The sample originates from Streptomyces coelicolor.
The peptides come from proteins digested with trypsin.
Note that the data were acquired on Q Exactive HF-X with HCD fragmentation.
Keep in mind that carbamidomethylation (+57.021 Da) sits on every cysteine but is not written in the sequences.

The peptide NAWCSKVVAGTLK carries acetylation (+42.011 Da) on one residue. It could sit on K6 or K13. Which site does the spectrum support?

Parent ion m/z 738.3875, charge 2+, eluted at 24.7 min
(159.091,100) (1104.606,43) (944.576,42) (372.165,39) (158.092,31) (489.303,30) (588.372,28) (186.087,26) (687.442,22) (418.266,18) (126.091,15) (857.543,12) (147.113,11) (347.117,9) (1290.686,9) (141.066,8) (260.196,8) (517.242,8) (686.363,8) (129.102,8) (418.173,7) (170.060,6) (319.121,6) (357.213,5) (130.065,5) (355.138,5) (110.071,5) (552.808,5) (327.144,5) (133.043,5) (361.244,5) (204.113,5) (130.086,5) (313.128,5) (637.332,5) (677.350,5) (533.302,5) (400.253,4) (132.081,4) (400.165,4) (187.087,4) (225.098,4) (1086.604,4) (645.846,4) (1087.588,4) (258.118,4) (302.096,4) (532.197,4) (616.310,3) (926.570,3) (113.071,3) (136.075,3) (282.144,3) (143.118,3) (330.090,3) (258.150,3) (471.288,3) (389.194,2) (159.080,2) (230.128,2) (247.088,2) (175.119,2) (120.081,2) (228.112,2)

The modification is on K6: NAWCSK(+42.01)VVAGTLK. The fragment evidence, y5 at 489.303, y6 at 588.372 and y7 at 687.442, agrees with K6 but not with K13.

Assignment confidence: very high
Fragment matches: 126.091 -> immonium K(ac)-NH3, 129.102 -> y1-H2O, 130.086 -> y1-NH3, 133.043 -> immonium C(cam), 143.118 -> immonium K(ac), 147.113 -> y1, 158.092 -> a2, 159.091 -> immonium W, 186.087 -> b2, 260.196 -> y2, 319.121 -> internal WC-CO, 347.117 -> internal WC, 355.138 -> b3-NH3, 357.213 -> internal SK(+42.01)V, 361.244 -> y3, 372.165 -> b3, 400.165 -> internal CSK(+42.01)-H2O, 400.253 -> y4-H2O, 418.173 -> internal CSK(+42.01), 418.266 -> y4, 471.288 -> y5-H2O, 489.303 -> y5, 517.242 -> internal CSK(+42.01)V, 532.197 -> b4, 552.808 -> y10++, 588.372 -> y6, 637.332 -> y11-NH3++, 645.846 -> y11++, 687.442 -> y7, 857.543 -> y8, 926.570 -> y9-H2O, 944.576 -> y9, 1086.604 -> y10-H2O, 1087.588 -> y10-NH3, 1104.606 -> y10, 1290.686 -> y11